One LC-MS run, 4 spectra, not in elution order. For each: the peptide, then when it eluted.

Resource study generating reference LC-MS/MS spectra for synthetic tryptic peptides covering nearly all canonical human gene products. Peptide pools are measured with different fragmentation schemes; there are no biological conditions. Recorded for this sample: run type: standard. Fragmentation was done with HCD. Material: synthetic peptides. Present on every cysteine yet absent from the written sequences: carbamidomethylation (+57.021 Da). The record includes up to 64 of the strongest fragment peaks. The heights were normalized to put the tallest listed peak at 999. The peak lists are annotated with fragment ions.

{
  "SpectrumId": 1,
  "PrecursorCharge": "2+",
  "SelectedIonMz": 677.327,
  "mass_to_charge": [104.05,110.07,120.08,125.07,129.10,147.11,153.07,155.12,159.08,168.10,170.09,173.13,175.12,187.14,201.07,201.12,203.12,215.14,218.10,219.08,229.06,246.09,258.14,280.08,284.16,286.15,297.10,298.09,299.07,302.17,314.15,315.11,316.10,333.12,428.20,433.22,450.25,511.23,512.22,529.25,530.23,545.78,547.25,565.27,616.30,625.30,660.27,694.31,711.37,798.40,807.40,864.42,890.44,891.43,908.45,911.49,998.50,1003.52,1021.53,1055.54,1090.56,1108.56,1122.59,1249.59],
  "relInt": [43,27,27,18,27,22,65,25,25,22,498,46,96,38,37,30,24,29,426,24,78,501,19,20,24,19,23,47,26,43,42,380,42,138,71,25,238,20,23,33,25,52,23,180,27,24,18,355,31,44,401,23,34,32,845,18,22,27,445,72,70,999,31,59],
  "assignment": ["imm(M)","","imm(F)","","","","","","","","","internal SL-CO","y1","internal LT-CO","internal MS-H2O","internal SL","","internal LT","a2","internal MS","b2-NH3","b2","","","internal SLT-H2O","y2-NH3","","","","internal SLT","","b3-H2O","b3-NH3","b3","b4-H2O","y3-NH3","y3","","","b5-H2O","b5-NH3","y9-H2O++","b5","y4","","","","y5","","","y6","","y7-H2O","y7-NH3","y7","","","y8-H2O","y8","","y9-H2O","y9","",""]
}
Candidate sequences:
- NMSLTLEDFQR - 0.99
tR = 42.1 min

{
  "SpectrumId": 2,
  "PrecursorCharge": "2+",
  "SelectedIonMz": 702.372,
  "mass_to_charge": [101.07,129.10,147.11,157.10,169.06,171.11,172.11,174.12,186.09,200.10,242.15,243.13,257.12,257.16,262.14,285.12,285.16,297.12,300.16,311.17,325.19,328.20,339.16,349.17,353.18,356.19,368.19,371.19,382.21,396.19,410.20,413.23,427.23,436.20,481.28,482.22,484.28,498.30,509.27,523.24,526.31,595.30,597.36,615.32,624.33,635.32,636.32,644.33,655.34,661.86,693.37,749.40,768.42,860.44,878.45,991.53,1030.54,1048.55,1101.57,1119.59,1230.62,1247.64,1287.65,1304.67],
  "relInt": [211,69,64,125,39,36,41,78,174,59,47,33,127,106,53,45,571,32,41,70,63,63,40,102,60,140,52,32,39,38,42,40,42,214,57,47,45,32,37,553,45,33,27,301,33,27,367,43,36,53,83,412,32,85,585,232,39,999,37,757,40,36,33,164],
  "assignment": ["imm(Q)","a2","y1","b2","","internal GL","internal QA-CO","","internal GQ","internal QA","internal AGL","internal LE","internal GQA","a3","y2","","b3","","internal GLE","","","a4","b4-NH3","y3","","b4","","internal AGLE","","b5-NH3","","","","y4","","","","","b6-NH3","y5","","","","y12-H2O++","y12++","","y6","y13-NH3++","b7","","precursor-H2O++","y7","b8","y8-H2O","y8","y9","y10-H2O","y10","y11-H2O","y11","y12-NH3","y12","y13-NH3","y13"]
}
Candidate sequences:
- VGQAGLELLSSSDK - 0.99
tR = 37.0 min

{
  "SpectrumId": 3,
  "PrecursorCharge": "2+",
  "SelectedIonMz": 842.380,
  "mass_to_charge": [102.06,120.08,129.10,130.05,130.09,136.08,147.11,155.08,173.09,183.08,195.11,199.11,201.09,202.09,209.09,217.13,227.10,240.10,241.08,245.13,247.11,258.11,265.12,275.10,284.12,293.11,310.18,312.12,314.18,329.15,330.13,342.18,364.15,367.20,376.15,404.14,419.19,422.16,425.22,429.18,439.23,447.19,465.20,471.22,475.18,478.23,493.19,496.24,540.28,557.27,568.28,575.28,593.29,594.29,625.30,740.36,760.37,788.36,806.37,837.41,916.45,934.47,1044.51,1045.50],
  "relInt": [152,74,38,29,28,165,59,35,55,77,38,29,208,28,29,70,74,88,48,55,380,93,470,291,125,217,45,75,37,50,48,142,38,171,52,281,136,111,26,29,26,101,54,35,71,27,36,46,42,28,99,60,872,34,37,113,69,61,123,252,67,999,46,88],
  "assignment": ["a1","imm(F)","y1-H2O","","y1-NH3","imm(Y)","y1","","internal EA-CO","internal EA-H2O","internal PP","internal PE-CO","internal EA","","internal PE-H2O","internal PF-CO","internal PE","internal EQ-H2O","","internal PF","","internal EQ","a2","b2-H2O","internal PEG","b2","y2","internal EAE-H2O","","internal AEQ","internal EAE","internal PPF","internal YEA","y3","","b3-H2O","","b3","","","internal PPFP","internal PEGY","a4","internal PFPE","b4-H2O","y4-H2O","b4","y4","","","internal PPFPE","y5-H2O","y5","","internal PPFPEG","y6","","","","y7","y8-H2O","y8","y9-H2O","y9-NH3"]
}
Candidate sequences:
- EYEAEQPPFPEGYK - 0.99
tR = 33.2 min

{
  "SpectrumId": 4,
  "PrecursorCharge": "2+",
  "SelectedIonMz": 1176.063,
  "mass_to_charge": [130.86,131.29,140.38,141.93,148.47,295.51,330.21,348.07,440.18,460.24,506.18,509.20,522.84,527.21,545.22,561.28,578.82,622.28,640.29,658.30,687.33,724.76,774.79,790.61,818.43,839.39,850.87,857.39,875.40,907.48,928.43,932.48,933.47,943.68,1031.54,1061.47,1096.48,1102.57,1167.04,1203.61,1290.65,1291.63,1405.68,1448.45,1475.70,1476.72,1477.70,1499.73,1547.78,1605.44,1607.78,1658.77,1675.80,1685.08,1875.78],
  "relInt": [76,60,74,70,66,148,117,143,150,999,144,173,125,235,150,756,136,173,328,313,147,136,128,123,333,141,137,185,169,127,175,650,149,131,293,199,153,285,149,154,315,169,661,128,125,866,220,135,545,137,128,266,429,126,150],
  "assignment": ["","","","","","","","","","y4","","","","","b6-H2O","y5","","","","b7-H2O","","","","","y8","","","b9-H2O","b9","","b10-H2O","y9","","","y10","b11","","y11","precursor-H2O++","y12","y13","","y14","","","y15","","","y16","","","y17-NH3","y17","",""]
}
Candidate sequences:
- ETGSTSIQAADSTAVNGSITPTDK - 0.99
tR = 29.7 min